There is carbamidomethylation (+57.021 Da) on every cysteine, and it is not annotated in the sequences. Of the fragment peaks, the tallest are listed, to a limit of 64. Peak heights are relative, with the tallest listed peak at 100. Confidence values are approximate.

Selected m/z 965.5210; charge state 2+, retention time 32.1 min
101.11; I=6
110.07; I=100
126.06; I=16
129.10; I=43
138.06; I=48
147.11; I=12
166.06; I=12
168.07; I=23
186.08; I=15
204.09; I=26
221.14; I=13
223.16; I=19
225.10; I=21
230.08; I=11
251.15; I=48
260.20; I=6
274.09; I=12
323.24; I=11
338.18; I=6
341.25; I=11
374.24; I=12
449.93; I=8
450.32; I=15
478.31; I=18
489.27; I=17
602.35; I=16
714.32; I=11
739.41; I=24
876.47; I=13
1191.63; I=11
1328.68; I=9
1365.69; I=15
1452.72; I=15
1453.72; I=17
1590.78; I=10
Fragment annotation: {"147.11": "y1 +K", "260.20": "y2 +L", "374.24": "y3 +N", "489.27": "y4 +D", "602.35": "y5 +L", "739.41": "y6 +H", "876.47": "y7 +H", "1365.69": "y12", "1452.72": "y13 +S", "341.25": "b3 +KVL", "478.31": "b4 +H", "1191.63": "b11", "1328.68": "b12 +H", "129.10": "y1-H2O", "323.24": "b3-H2O", "101.11": "a1", "450.32": "a4", "223.16": "internal LH-CO", "225.10": "internal HS", "230.08": "internal DN", "251.15": "internal LH", "338.18": "internal LHS", "110.07": "H immonium", "1453.72": "y13 iso1"}
First choice: KVLHSFGEGVHHLDNLK
Match probability: 99%
Not ruled out: n/a
Modified residues: none
Calculated monoisotopic mass: 1929.0221 Da
Precursor mass error: +2.8 ppm
Cleavages seen: 10 of 16
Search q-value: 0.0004

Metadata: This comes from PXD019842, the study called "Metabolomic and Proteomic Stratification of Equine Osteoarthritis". The sample was taken from Equus caballus. Synovial fluid treated with hyaluronidase and filtered; native or ProteoMiner-depleted; trypsin (plus Lys-C for depleted) digestion; nanoLC Q Exactive, 60, 90 or 120 min gradients. Recorded for this sample: material: synovial fluid; extract: native (no depletion). For digestion, trypsin was used. Spectrometer: Q Exactive.